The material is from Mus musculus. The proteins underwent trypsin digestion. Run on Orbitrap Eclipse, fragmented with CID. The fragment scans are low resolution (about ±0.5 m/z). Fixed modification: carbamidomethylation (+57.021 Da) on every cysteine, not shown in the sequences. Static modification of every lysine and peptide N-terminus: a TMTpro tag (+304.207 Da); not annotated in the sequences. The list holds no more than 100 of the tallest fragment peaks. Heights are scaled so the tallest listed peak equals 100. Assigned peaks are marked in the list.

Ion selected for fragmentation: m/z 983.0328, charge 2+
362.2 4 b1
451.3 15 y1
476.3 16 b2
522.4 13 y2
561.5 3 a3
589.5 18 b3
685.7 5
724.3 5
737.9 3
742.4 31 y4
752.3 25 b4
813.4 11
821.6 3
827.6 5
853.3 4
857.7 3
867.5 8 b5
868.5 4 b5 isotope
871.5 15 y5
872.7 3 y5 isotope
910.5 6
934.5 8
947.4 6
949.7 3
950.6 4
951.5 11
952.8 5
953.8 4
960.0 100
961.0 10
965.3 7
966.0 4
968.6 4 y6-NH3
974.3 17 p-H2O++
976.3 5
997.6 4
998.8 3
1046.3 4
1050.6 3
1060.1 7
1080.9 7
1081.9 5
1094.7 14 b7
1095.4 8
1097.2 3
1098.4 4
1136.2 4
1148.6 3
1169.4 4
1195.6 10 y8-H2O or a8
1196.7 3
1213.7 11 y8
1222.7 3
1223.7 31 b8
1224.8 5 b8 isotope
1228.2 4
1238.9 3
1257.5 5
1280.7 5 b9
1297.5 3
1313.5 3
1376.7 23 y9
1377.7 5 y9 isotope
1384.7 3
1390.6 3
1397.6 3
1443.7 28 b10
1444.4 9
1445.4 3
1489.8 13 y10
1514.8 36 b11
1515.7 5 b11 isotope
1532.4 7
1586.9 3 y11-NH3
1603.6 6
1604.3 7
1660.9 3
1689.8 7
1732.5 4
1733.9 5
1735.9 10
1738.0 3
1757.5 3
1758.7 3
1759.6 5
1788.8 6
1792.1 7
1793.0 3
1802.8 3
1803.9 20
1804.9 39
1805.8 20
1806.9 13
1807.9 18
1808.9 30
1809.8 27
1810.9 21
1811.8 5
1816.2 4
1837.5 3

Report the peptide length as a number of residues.
The peptide is 12 residues long.

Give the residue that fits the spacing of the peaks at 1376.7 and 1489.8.
The observed gap, 113.1, agrees with the residue mass of leucine or isoleucine (L/I), 113.1.

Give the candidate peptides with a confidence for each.
GNIYS[Formyl]LNEGYAK [90%]